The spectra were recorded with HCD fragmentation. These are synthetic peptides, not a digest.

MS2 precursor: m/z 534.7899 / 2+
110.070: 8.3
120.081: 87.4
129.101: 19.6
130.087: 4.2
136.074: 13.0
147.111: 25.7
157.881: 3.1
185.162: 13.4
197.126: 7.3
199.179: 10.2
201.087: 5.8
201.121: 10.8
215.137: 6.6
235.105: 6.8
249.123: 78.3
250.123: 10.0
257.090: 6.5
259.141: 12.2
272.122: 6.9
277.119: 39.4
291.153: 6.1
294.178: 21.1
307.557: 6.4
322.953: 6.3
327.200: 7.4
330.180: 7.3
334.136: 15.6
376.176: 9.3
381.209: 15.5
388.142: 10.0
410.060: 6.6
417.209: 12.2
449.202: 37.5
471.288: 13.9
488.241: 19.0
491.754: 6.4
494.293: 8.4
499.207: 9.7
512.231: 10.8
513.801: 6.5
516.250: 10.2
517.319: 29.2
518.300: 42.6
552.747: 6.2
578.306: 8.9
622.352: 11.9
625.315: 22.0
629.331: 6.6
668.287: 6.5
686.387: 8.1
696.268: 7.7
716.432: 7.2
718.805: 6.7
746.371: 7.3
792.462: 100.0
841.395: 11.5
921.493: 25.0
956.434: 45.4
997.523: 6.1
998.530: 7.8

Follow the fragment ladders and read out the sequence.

Precursor at m/z 534.7899 and 2+, hence neutral mass 1067.565 Da.

The y series goes from the C-terminus, and its starting value is water plus a proton (19.018):
y1 147.111: +128.093 = K
y2 294.178: +147.067 = F
y3 381.209: +87.031 = S
y4 494.293: +113.084 = L/I
y5 622.352: +128.059 = Q
y? 921.493: +299.141 = an unassigned stretch
Whole peptide (MH+) minus the last y ion: 147.08 = F

b-ion series, N-terminus onward, starting at 1.007 (a proton):
b2 277.119: +276.112 = a gap, perhaps E + F
b3 334.136: +57.017 = G

b 277.119 plus y 921.493 differs from the neutral mass plus two protons by 129.03 = E
b 334.136 plus y 622.352 differs from the neutral mass plus two protons by 113.09 = L/I

The spectrum matches FEGLQLSFK, whose calculated mass is 1067.565 Da. The steps do not tell L from I, so the letters chosen there are not shown by the ladders.

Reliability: 99%
Fragment annotation: 120.081 [imm(F)], 249.123 [a2], 277.119 [b2], 147.111 [y1], 921.493 [y8], 294.178 [y2], 129.101 [y1-H2O], 334.136 [b3], 381.209 [y3], 622.352 [y5], 201.121 [int LS], 494.293 [y4], 235.105 [int SF], 130.087 [y1-NH3]